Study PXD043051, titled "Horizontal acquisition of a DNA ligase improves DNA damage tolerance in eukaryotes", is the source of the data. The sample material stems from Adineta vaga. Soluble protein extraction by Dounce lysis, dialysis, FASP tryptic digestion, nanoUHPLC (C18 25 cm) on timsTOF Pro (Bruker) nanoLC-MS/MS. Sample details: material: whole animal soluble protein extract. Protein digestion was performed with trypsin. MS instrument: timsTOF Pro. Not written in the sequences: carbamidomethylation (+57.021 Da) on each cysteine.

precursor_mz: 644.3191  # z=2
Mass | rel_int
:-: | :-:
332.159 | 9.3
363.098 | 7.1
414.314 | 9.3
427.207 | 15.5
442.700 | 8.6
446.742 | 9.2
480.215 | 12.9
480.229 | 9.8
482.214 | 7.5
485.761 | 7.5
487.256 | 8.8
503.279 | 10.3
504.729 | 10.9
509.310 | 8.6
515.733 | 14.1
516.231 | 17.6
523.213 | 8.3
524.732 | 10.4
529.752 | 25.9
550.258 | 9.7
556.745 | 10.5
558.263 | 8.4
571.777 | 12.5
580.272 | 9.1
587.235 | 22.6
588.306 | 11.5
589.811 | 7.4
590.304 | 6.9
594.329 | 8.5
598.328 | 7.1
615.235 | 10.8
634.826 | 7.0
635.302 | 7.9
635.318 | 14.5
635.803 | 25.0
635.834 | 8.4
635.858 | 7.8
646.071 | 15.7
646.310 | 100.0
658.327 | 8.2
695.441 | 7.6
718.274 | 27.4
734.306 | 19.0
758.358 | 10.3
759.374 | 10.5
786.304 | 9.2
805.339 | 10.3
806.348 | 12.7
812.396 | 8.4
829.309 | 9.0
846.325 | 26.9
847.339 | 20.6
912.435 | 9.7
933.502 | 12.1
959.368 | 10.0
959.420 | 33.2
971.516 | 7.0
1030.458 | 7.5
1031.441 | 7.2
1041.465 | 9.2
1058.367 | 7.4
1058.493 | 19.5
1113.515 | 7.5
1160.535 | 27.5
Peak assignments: y7 at 959.420, y5 at 718.274, y6 at 846.325, y8^2 at 529.752, precursor-NH3^2 at 635.803, y4 at 587.235, y8 at 1058.493, y3 at 427.207, precursor-H2O^2 at 635.318, y7^2 at 480.215, y8-NH3 at 1041.465, y9^2 at 580.272, y6-NH3 at 829.309, b9 at 1113.515
Possible identities:
* KTVLQMCHDR 99%
Modifications: only the fixed ones
Elemental formula: C52H90N18O16S2
Calculated monoisotopic mass: 1286.6224 Da
Matched intensity: 30%